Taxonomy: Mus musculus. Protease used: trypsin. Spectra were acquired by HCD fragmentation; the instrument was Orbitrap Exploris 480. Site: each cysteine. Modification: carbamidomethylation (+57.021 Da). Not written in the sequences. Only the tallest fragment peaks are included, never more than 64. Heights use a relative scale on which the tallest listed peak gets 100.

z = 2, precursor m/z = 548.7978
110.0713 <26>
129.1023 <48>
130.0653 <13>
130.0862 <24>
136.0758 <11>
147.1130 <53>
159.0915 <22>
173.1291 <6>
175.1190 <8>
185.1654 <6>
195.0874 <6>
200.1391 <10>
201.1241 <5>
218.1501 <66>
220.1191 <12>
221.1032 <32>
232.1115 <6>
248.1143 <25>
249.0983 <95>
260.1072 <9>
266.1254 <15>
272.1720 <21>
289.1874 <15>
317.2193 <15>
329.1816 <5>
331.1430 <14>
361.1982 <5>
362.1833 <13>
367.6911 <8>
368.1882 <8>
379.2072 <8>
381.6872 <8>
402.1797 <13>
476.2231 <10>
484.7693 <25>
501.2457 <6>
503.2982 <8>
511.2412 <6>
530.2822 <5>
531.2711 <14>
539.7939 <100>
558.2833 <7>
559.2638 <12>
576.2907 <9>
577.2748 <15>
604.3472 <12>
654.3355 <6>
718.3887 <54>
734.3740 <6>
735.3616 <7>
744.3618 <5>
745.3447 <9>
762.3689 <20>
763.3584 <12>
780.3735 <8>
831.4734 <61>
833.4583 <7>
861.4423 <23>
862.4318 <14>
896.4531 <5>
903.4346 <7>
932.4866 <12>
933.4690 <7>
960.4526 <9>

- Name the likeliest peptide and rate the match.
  {"QHINTWVAK": "99%"}

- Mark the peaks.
  110.0713 [immonium H], 129.1023 [y1-H2O+], 130.0862 [y1-NH3+], 147.1130 [y1+], 159.0915 [immonium W], 200.1391 [y2-H2O+], 201.1241 [y2-NH3+], 218.1501 [y2+], 248.1143 [b2-H2O+], 249.0983 [b2-NH3+], 266.1254 [b2+], 317.2193 [y3+], 329.1816 [int INT], 361.1982 [b3-H2O+], 362.1833 [b3-NH3+], 379.2072 [b3+], 381.6872 [b6-H2O++], 402.1797 [int NTW], 476.2231 [b4-NH3+], 484.7693 [y8++], 501.2457 [int NTWV], 503.2982 [y4+], 539.7939 [p-H2O++], 576.2907 [b5-H2O+], 577.2748 [b5-NH3+], 604.3472 [y5+], 718.3887 [y6+], 762.3689 [b6-H2O+], 763.3584 [b6-NH3+], 780.3735 [b6+], 831.4734 [y7+], 861.4423 [b7-H2O+]

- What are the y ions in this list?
  y1, y2, y3, y4, y5, y6, y7 and y8.

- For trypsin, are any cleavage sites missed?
  No missed sites.